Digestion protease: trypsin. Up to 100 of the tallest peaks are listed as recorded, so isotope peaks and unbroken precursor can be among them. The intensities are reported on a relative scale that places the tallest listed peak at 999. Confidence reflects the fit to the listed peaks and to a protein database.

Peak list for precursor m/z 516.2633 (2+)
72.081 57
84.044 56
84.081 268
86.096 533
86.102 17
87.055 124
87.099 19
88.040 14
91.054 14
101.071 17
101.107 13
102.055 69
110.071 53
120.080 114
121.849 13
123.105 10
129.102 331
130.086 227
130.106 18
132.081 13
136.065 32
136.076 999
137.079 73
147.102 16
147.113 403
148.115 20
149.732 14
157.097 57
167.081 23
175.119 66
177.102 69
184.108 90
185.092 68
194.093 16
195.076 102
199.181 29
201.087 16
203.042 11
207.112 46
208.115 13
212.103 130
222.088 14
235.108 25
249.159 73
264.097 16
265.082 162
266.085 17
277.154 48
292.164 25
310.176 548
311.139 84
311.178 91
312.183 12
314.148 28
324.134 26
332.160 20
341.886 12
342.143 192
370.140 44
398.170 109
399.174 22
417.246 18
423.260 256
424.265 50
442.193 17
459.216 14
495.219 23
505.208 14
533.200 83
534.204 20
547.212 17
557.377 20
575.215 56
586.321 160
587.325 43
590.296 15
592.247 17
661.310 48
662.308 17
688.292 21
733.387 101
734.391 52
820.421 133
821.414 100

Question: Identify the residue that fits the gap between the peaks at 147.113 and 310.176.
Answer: A residue mass of 163.063, that of tyrosine (Y), matches the observed gap of 163.063.

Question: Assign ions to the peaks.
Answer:
* 147.11 = y1
* 310.18 = y2
* 423.26 = y3
* 586.32 = y4
* 733.39 = y5
* 820.42 = y6
* 212.10 = b2
* 129.10 = y1-H2O
* 130.09 = y1-NH3
* 292.16 = y2-H2O
* 194.09 = b2-H2O
* 195.08 = b2-NH3
* 87.06 = a1
* 184.11 = a2
* 157.10 = internal PS-CO
* 167.08 = internal PS-H2O
* 185.09 = internal PS
* 207.11 = internal SF-CO
* 235.11 = internal SF
* 249.16 = internal YL-CO
* 277.15 = internal YL
* 311.14 = internal FY
* 314.15 = internal PSF-H2O
* 332.16 = internal PSF
* 398.17 = internal SFY
* 495.22 = internal PSFY
* 84.08 = imm K-NH3
* 86.10 = imm L/I
* 101.11 = imm K
* 120.08 = imm F
* 136.08 = imm Y
* 87.10 = imm L/I isotope
* 130.11 = y1-H2O isotope
* 137.08 = imm Y isotope
* 148.12 = y1 isotope
* 208.12 = internal SF-CO isotope
* 311.18 = y2 isotope
* 312.18 = y2 2nd isotope
* 399.17 = internal SFY isotope
* 424.27 = y3 isotope
* 587.33 = y4 isotope
* 734.39 = y5 isotope

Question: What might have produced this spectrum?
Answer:
  NPSFYLYK	firm, 99%